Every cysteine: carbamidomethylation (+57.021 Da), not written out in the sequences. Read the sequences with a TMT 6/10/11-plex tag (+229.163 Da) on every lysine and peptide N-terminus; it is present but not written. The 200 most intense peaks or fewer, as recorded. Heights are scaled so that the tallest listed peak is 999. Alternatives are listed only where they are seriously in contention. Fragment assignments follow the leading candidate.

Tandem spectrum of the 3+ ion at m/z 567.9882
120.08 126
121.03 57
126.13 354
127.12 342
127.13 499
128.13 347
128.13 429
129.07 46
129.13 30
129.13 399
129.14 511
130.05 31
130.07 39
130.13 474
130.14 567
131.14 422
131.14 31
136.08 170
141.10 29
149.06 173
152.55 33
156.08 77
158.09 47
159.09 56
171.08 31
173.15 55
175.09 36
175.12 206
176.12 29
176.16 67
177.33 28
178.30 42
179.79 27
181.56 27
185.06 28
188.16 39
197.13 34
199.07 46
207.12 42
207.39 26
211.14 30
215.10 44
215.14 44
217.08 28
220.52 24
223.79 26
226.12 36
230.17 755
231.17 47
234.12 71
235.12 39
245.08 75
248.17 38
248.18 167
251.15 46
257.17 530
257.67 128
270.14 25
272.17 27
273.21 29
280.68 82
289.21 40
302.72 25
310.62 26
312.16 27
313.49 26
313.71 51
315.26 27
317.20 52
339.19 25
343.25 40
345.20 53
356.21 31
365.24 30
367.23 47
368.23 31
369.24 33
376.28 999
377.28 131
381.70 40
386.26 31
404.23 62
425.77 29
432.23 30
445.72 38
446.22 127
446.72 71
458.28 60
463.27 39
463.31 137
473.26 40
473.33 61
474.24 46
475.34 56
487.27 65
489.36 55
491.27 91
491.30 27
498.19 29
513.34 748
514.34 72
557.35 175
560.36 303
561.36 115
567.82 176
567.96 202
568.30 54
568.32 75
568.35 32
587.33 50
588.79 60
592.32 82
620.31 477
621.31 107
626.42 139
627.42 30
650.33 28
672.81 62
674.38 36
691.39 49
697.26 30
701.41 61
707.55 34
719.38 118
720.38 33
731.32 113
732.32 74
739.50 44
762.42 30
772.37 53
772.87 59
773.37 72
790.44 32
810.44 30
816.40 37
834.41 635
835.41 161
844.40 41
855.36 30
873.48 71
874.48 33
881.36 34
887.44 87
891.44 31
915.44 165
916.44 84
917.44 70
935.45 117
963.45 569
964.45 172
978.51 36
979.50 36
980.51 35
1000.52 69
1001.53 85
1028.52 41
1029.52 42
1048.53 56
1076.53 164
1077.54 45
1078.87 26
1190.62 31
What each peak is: 126.13 (tag reporter) | 127.12 (tag reporter) | 127.13 (tag reporter) | 128.13 (tag reporter) | 128.13 (tag reporter) | 129.13 (tag reporter) | 129.13 (tag reporter) | 129.14 (tag reporter) | 130.13 (tag reporter) | 130.14 (tag reporter) | 131.14 (tag reporter) | 131.14 (tag reporter) | 199.07 (internal SE-H2O) | 215.10 (internal VD) | 217.08 (internal SE) | 230.17 (tag ion) | 231.17 (tag ion 13C) | 245.08 (internal DE) | 251.15 (internal IH) | 257.17 (y2++) | 257.67 (y2++ 13C) | 289.21 (a1) | 313.71 (y3++) | 317.20 (b1) | 376.28 (y1) | 377.28 (y1 13C) | 404.23 (b2) | 425.77 (y5-H2O++) | 463.27 (a3) | 473.26 (b3-H2O) | 491.27 (b3) | 513.34 (y2) | 514.34 (y2 13C) | 592.32 (a4) | 620.31 (b4) | 621.31 (b4 13C) | 626.42 (y3) | 627.42 (y3 13C) | 691.39 (a5) | 719.38 (b5) | 720.38 (b5 13C) | 739.50 (y4) | 816.40 (b6-H2O) | 834.41 (b6) | 835.41 (b6 13C) | 935.45 (a7) | 963.45 (b7) | 964.45 (b7 13C) | 1048.53 (a8) | 1076.53 (b8) | 1077.54 (b8 13C)
Likeliest peptide: SSSEVDELIHK
Assignment confidence: 99%
Mods: only the fixed ones
Formula: C68[13C]8H126N16[15N]2O25
Calculated mass: 1700.9351 Da
Explained intensity: 64%
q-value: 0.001
Protein: Paralemmin-1 (Palm, Q9Z0P4)
Organism: Mus musculus
Neutral mass: 1700.943 Da
Stretches of unproven order: none

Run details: The biological material was derived from Mus musculus. Sample conditions: material: spinal cord, Triton X-100 insoluble fraction; extract: 0.5% Triton X-100 insoluble fraction. The protease here was trypsin. Spectra from Orbitrap Fusion Lumos.